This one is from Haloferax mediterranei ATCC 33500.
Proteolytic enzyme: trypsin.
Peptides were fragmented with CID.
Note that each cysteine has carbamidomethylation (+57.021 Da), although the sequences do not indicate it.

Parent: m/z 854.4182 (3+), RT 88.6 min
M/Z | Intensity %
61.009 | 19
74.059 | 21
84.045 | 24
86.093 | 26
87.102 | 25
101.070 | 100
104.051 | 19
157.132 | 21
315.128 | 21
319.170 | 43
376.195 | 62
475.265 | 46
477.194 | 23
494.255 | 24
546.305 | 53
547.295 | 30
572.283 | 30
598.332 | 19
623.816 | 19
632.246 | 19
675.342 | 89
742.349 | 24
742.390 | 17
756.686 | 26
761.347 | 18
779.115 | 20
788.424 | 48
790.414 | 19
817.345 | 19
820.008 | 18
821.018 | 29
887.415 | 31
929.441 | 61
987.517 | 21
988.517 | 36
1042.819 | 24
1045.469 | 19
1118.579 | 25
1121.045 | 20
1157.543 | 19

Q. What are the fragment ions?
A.
  319.170 y3
  376.195 y4
  475.265 y5
  546.305 y6
  675.342 y7
  788.424 y8
  987.517 y10
  494.255 y10^2
  1118.579 y11
  623.816 y12^2
  572.283 b5
  929.441 b8
  1157.543 b10
  74.059 imm T
  84.045 imm E-H2O
  101.070 imm Q
  104.051 imm M

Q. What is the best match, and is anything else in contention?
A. {"LLSEEIEDIDTGQMQAIEAVGGSR": "confident, 99%"}